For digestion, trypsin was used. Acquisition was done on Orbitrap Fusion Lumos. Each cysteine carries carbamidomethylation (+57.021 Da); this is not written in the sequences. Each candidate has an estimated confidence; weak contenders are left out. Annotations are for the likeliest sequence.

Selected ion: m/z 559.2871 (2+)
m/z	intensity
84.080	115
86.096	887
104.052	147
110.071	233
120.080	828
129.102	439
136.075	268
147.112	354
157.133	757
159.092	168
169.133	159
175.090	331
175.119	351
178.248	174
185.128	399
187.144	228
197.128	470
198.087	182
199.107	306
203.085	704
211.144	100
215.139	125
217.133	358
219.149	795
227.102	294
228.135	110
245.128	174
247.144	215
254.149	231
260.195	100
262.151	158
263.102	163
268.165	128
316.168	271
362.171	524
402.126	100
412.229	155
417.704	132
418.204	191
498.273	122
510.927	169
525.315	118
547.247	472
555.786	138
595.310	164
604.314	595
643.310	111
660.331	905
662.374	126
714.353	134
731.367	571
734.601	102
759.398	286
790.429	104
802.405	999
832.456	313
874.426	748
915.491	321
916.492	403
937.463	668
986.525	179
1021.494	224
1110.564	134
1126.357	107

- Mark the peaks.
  [(175.12, "y1"), (418.20, "y3"), (547.25, "y4"), (660.33, "y5"), (731.37, "y6"), (802.41, "y7"), (915.49, "y8"), (986.53, "y9"), (203.09, "b2"), (316.17, "b3"), (175.09, "a2"), (86.10, "imm(L/I)"), (104.05, "imm(M)")]

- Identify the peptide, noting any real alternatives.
  MAIAALENER
Match probability: 99%